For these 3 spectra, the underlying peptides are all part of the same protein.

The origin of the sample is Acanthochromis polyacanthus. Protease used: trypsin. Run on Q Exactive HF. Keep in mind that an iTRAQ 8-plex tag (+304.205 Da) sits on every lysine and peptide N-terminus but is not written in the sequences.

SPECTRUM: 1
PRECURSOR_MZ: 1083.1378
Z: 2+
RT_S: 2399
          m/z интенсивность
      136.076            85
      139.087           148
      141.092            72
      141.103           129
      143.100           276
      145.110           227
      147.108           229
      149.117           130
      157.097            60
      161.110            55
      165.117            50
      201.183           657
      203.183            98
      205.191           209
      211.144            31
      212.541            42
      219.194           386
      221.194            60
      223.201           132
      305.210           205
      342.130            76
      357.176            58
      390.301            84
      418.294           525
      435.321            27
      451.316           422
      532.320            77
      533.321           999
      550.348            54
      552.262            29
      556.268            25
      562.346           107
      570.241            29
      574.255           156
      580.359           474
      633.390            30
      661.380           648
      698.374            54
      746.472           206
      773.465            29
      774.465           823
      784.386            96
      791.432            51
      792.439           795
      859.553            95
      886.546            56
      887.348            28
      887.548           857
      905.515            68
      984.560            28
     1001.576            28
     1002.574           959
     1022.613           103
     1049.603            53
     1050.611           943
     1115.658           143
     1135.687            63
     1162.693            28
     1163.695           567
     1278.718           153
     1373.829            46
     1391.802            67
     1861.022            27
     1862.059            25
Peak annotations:
y1 +K	451.32
y2 +E	580.36
y4 +PD	792.44
y5 +L	905.52
y6 +P	1002.57
y7 +I	1115.66
y8 +Y	1278.72
y9 +I	1391.80
b1 +L	418.29
b2 +D	533.32
b3 +Q	661.38
b4 +L	774.47
b5 +I	887.55
b6 +Y	1050.61
b7 +I	1163.70
b9 +PL	1373.83
y2-H2O	562.35
y6-H2O	984.56
a1	390.30
a3	633.39
a4	746.47
a5	859.55
a6	1022.61
internal IP	211.14
internal PDE	342.13
internal DQL	357.18
internal PLPDE	552.26
imm(Y)	136.08
whole tag	305.21
First choice: LDQLIYIPLPDEK
Probability: 0.99

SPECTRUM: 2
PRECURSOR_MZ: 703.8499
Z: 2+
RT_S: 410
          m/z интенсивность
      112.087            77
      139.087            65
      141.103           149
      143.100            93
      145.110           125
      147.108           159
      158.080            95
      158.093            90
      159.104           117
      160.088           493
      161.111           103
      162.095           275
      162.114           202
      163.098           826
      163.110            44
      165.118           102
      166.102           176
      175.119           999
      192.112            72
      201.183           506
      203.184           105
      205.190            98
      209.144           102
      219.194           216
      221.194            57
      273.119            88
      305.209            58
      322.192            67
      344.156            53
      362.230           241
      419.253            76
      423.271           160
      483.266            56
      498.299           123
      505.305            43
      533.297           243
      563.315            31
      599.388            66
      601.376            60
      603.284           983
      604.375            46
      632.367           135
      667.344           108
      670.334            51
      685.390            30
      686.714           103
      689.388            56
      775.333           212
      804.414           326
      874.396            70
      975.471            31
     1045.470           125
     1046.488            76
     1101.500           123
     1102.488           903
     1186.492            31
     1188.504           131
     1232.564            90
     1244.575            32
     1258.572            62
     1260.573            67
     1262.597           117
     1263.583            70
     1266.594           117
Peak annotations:
y1 +R	175.12
y7	603.28
y9 +GD	775.33
y10 +V	874.40
y12 +GN	1045.47
b1 +G	362.23
b2 +G	419.25
b3 +N	533.30
b4 +V	632.37
b5 +G	689.39
b6 +D	804.41
b9 +GGG	975.47
y1-NH3	158.09
y2-NH3	273.12
y3-NH3	344.16
a3	505.31
a4	604.38
imm(R-NH3)	112.09
First choice: GGNVGDGGGAADR
Probability: 0.99

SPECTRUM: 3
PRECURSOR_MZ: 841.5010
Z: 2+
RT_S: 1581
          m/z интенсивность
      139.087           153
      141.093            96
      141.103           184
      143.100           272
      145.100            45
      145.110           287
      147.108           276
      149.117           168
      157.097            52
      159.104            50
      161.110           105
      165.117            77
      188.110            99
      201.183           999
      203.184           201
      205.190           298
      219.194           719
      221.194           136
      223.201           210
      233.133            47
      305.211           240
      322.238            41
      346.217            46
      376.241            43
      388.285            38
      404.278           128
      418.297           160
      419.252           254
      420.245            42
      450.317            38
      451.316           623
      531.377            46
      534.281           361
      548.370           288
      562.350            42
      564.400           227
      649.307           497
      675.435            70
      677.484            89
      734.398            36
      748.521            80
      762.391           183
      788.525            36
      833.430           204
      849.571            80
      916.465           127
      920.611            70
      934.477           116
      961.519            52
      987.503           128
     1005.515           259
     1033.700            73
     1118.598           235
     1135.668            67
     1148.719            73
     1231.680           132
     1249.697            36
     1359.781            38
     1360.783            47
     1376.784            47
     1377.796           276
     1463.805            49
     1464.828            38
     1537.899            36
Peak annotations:
y1 +K	451.32
y2 +L	564.40
y3 +I	677.48
y4 +A	748.52
y5 +T	849.57
y6 +A	920.61
y8 +DL	1148.72
b1 +N	419.25
b2 +D	534.28
b3 +D	649.31
b4 +L	762.39
b5 +A	833.43
b6 +T	934.48
b7 +A	1005.52
b8 +I	1118.60
b9 +L	1231.68
b6-H2O	916.47
b7-H2O	987.50
a4	734.40
whole tag	305.21
First choice: NDDLATAILK
Probability: 0.99

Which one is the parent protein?
Transitional endoplasmic reticulum ATPase (A0A3Q1EVW8).

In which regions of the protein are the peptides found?
NDDLATAILK (9-18), GGNVGDGGGAADR (587-599), LDQLIYIPLPDEK (639-651).

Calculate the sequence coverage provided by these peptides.
That is 36 of 806 residues, so 4%.